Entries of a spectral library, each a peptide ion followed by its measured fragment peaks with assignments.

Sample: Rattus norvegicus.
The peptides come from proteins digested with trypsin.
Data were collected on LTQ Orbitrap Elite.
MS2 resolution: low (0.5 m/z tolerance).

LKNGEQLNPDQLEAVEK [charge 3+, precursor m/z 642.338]
213.11 4.92, 228.10 3.97, 242.20 9.17 b2, 258.18 3.65 y2-H2O, 276.24 11.41 y2, 356.29 7.86 b3, 429.29 3.93 y4-NH3, 440.39 5.24, 446.28 13.26 y4, 449.68 6.27
454.41 3.74, 506.48 7.60, 514.82 45.26 y9²⁺, 524.34 5.72 b5-H2O, 525.51 4.74, 542.36 13.12 b5, 556.16 3.68, 571.86 4.90 y10²⁺, 575.36 29.76 y5, 576.40 11.10 y5 iso1
613.13 4.13, 621.46 4.18, 623.47 7.60, 624.33 6.46, 625.14 5.54, 653.48 6.20 b6-NH3, 656.32 11.99, 657.34 5.05, 670.37 16.22 b6, 671.40 4.12
688.48 36.40 y6, 689.55 4.38 y6 iso1, 690.41 5.00, 751.32 5.26, 752.46 7.44, 753.42 4.31, 767.64 5.77, 769.51 7.35, 770.57 3.71, 783.55 28.98 b7
784.50 24.78, 785.49 4.16, 795.58 6.09, 798.61 6.06, 799.56 6.80 y7-NH3, 816.55 38.50 y7, 817.61 20.17 y7 iso1, 825.75 5.29, 880.54 17.97 b8-NH3, 881.58 8.37 b8-NH3 iso1
882.43 6.03, 897.57 72.07 b8, 898.58 43.33 b8 iso1, 931.53 8.94 y8, 932.46 9.45, 977.56 16.24 b9-NH3, 978.59 12.08 b9-NH3 iso1, 1010.42 7.96, 1011.56 5.84, 1028.55 100.00 y9
1029.53 37.65 y9 iso1, 1030.60 19.29, 1142.66 10.01 y10, 1143.68 5.37 y10 iso1
ID confidence: 0.99